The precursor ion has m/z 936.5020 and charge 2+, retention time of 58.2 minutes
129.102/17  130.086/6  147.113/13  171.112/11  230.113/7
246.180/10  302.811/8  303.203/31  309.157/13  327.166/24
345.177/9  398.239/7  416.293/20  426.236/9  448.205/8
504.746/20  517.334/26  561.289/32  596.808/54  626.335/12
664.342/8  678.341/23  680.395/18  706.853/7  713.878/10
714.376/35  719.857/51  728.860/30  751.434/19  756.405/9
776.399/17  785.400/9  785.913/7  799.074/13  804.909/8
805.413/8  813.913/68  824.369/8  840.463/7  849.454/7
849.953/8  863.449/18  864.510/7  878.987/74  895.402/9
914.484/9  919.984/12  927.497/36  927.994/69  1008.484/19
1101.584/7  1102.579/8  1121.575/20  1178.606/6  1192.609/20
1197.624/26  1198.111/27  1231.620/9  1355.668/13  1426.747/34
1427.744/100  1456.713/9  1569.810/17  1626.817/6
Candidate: N(deam)GQTREHALLAYTLGVK 0.99
PTMs: deamidation on N1
Monoisotopic mass: 1870.9901 Da
Mass error: -0.4 ppm
Bond coverage: 11 of 16
Observed mass: 1870.989 Da
Annotation: 878.987 = y16²⁺ | 927.994 = parent-NH3²⁺ | 813.913 = b15²⁺ | 596.808 = b11²⁺ | 719.857 = b13-H2O²⁺ | 927.497 = parent-H2O²⁺ | 561.289 = b10²⁺ | 303.203 = y3 | 728.860 = b13²⁺ | 517.334 = y5 | 678.341 = b12²⁺ | 504.746 = b9²⁺ | 1121.575 = b10 | 1192.609 = b11 | 416.293 = y4 | 1008.484 = b9 | 751.434 = y7 | 680.395 = y6 | 863.449 = b16²⁺ | 776.399 = b14-H2O²⁺ | 129.102 = y1-H2O | 1569.810 = b14 | 1355.668 = b12 | 147.113 = y1 | 171.112 = int. LG | 246.180 = y2 | 895.402 = b8 | 785.400 = b14²⁺ | 1456.713 = b13 | 805.413 = b15-NH3²⁺ | 824.369 = b7 | 448.205 = b8²⁺ | 804.909 = b15-H2O²⁺ | 864.510 = y8 | 230.113 = int. QT | 1626.817 = b15 | 130.086 = y1-NH3

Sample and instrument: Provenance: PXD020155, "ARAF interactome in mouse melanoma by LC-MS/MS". The sample under study is from Mus musculus. Experimental condition: strain: NRAS-mutated mouse melanoma cells; material: cultured melanoma cells; medium: HAM F-12 with 10% fetal bovine serum; extract: anti-ARAF immunoprecipitation, on-bead tryptic digest. Proteolysis: trypsin. Spectra were recorded on Q Exactive HF-X using HCD fragmentation.